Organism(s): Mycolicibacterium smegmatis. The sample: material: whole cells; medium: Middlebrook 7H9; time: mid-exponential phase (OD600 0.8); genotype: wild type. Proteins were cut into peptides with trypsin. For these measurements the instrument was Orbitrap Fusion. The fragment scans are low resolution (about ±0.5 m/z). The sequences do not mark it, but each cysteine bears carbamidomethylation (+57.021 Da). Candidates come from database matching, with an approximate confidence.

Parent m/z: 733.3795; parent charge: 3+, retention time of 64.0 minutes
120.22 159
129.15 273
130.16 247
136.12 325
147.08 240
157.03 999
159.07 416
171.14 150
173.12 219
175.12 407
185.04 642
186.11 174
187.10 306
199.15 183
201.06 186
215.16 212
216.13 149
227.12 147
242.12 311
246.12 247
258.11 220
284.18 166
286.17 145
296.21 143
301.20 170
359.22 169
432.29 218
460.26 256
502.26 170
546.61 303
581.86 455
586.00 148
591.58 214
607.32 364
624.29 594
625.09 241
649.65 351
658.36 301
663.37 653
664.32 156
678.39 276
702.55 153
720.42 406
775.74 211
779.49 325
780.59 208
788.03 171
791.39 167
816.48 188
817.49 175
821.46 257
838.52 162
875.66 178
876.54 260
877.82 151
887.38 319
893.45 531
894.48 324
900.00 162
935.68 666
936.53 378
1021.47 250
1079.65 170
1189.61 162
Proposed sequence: ALGSPPTTATAGAHADAYLWVK (confidence 0.99)
PTMs: none | Precursor error: -0.0 ppm | Matched intensity: 39% | Cleavages seen: 11 of 21 | Measured neutral mass: 2197.117 Da | Order not shown by the fragments: A1-L2, T8-A15, A17-L19
Identified fragments: {"y1-18": 129.15, "Y immonium": 136.12, "y1": 147.08, "a2": 157.03, "W immonium": 159.07, "b2": 185.04, "b3": 242.12, "y2": 246.12, "a4": 301.20, "y3": 432.29, "b7": 624.29, "y6": 779.49, "y6 M+1": 780.59, "y15^2": 788.03, "y16^2": 838.52, "y7-18": 876.54, "y17^2": 887.38, "y7": 894.48, "y18^2": 935.68}